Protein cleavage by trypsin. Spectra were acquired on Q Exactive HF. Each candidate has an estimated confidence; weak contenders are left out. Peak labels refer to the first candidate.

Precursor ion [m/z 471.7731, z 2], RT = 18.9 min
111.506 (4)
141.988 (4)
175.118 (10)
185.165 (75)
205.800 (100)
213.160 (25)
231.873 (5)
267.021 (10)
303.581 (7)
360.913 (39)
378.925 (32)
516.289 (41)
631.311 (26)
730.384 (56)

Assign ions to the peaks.
y_1 = 175.118 | y_5 = 516.289 | y_6 = 631.311 | y_7 = 730.384 | b_2 = 213.160 | a_2 = 185.165

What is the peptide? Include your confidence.
  VIVDAQAAR (confidence 99%)

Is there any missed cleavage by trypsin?
None.

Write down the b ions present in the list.
b2.

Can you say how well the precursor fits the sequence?
A theoretical m/z of 471.7720 puts the error at +2.4 ppm.